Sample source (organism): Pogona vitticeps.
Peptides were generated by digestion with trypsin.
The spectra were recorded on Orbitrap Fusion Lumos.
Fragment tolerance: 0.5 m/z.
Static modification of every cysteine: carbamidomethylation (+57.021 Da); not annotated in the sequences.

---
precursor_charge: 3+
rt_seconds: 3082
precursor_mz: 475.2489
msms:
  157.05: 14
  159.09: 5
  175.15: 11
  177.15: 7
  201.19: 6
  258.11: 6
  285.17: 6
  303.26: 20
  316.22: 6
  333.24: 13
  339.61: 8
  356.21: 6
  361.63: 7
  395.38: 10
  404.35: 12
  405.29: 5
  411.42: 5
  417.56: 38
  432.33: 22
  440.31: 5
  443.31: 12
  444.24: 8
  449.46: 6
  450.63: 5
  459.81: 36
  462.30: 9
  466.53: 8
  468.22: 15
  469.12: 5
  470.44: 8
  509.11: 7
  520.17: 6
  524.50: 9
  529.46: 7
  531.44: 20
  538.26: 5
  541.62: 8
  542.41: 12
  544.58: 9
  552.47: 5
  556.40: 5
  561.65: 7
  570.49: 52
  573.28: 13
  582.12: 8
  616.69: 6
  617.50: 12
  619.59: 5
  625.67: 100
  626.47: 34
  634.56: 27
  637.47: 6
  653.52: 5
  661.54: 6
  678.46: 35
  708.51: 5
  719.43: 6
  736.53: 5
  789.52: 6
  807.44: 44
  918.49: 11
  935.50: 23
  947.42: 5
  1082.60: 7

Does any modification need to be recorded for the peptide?
None.

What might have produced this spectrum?
GVQGFQEFVEKR
ID confidence: 0.99

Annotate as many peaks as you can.
b2 at 157.05 | y1 at 175.15 | b3 at 285.17 | y2 at 303.26 | y6-H2O++ at 395.38 | y6++ at 404.35 | y3 at 432.33 | y7++ at 468.22 | y4 at 531.44 | y9++ at 570.49 | b11++ at 625.67 | y10++ at 634.56 | y5 at 678.46 | y6-H2O at 789.52 | y6 at 807.44 | y7-NH3 at 918.49 | y7 at 935.50 | y8 at 1082.60

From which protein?
Constitutive coactivator of PPAR-gamma-like protein 2 isoform X1 (FAM120C, A0A6J0TJX1), residues 2 to 13.

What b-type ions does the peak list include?
b2, b3 and b11.

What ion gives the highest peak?
m/z: 625.67 | Ion: b11++ | Description: the first 11 residues (GVQGFQEFVEK), charge 2+